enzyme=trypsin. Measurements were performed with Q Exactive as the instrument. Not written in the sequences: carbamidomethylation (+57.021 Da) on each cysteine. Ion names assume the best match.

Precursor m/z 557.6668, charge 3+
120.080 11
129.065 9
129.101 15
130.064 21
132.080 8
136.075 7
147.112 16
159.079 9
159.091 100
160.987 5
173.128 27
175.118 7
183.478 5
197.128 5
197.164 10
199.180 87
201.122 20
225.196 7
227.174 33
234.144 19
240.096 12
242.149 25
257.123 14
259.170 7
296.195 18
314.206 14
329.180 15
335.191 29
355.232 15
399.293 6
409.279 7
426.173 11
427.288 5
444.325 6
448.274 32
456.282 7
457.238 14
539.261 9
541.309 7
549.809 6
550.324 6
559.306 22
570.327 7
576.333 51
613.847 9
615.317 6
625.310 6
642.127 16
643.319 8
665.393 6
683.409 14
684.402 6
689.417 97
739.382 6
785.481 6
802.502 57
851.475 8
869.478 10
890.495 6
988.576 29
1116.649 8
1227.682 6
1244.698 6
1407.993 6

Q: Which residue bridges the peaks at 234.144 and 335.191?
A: They sit 101.047 apart, and that matches threonine (T) (residue mass 101.048).

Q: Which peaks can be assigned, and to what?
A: 159.091: immonium W; 689.417: y6; 199.180: a2; 802.502: y7; 576.333: y5; 227.174: b2; 448.274: y4; 335.191: y3; 988.576: y8; 173.128: int IS-CO; 242.149: int IQ; 559.306: y5-NH3; 201.122: int IS; 234.144: y2; 296.195: b3-H2O; 147.112: y1; 129.101: y1-H2O; 329.180: int SIQ; 355.232: int LIQ; 257.123: int QQ; 683.409: b6; 457.238: int SIQQ; 314.206: b3; 869.478: b7; 613.847: y10-H2O^2; 851.475: b7-H2O; 1116.649: y9; 409.279: b4-H2O; 541.309: int QWLI; 456.282: int IQLT; 665.393: b6-H2O; 399.293: a4; 785.481: y7-NH3; 549.809: y9-H2O^2; 1227.682: y10-NH3; 1244.698: y10; 427.288: b4

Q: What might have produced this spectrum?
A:
1) LISIQQWLIQLTSK (confidence 99%)

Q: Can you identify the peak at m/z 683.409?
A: At m/z 683.409: b6, corresponding to the first 6 residues (LISIQQ), charge 1+.

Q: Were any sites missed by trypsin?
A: The peptide contains none.